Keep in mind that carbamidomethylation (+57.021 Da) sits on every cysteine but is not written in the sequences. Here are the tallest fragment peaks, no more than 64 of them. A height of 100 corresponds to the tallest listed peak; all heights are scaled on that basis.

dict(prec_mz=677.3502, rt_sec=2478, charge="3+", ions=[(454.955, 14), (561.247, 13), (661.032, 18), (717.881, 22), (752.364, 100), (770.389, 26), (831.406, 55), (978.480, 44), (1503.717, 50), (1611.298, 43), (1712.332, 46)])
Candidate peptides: {"GVLVGTPEEAVAHFFETAR": 0.60, "none of these": 0.40}
Measured neutral mass: 2029.029 Da
Assigned peaks:
* 561.25 = int(HFFE)
* 752.36 = y13++
* 770.39 = y6
* 831.41 = y15++
* 978.48 = y8
* 1503.72 = y13

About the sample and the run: The sample derives from Arabidopsis thaliana. Sample conditions: strain: Col-0; time: 2.5 weeks growth; medium: soil, 16 hour photoperiod. Cleaved with trypsin. Instrument | Q Exactive.